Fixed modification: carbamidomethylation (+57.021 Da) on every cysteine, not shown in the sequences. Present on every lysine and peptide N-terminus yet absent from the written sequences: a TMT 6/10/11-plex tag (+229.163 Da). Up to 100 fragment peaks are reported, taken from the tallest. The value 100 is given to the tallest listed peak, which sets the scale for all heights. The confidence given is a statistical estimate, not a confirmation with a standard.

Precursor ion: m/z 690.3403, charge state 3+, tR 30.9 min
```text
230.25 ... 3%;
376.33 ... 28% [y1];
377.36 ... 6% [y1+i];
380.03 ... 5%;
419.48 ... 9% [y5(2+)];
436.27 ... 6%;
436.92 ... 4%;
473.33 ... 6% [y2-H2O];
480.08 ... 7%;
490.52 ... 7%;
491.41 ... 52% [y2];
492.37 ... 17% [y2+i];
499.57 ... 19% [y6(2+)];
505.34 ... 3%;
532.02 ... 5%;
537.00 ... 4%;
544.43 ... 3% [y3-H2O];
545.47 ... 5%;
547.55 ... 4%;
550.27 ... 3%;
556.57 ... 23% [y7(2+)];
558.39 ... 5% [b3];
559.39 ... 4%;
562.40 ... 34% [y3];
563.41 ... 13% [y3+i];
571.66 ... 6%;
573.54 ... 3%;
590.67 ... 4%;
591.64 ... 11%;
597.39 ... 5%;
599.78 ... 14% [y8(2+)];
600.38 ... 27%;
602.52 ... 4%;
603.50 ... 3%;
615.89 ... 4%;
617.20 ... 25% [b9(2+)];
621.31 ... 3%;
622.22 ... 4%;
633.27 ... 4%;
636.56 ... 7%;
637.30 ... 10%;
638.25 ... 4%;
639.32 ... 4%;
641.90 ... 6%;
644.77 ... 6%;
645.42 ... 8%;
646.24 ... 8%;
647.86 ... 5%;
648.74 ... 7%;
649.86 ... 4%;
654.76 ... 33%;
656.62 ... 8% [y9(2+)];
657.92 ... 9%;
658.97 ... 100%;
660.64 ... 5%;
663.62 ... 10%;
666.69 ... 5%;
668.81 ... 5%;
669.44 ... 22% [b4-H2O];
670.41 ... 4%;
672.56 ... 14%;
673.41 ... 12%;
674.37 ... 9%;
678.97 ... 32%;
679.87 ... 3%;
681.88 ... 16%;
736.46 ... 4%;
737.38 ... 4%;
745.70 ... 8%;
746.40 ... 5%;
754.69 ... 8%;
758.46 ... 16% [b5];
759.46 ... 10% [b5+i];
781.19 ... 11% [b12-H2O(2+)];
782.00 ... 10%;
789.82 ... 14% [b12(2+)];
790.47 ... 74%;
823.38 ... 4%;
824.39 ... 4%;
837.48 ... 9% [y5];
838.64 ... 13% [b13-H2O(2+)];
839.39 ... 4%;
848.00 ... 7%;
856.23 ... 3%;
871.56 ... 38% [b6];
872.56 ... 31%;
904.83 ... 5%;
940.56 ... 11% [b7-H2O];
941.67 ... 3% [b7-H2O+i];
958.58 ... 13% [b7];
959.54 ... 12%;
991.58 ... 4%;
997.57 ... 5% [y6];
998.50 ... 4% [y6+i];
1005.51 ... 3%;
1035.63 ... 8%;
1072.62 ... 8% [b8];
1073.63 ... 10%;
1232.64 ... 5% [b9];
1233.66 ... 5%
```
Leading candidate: QAEEALSNCM[Oxidation]QADK, 99%
Chemical formula: C78[13C]8H143N21[15N]2O31S2 | Bond coverage: 9 of 13 | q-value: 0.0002 | Protein's organism: Homo sapiens | Order taken from the database: Q1-E3, E4-A5, M10-Q11

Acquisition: The origin of the sample is Homo sapiens. Recorded for this sample: run type: fraction series; strain: Jurkat; material: cells; health: T-cell acute lymphoblastic leukemia cell line; time: 4 hours; tmt channels: vehicle (DMSO) x3, ALV1 1 µM, ALV2 1 µM; fraction: 22. Protease: trypsin. Precursors were fragmented using CID; instrument: Orbitrap Fusion Lumos. Fragment tolerance: 0.5 m/z.